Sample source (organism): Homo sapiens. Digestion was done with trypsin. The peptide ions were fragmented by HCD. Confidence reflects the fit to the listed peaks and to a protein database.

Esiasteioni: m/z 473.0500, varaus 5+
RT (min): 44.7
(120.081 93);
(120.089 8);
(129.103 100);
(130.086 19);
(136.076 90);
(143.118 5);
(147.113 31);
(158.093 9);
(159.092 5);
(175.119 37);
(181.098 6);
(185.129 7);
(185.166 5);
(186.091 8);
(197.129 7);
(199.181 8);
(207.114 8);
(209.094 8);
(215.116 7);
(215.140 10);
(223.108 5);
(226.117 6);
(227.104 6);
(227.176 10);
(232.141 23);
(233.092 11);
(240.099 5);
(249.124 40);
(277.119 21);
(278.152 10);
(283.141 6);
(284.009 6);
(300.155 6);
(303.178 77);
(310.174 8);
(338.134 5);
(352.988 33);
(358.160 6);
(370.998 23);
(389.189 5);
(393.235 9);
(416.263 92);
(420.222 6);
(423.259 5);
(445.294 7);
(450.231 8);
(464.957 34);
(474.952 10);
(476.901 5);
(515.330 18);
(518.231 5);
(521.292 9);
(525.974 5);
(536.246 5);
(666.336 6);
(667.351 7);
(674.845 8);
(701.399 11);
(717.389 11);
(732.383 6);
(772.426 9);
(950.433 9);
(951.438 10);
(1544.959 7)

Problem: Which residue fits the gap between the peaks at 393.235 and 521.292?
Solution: Delta = 128.057; match: glutamine (Q) (residue mass 128.059).

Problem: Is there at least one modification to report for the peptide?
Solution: No, there is none to report.

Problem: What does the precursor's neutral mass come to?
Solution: 2360.214 Da, from (m/z − 1.00728) × 5.

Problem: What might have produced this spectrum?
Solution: RHVQKQEAENQQLADAVLAGR [fairly high, 90%]

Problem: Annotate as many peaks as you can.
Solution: y1 at 175.119, y2 at 232.141, y3 at 303.178, y4 at 416.263, y5 at 515.330, y7 at 701.399, y8 at 772.426, b3 at 393.235, b4 at 521.292, b11^2 at 674.845, b11^3 at 450.231, y1-NH3 at 158.093, y2-NH3 at 215.116, b11-NH3^2 at 666.336, internal LAD at 300.155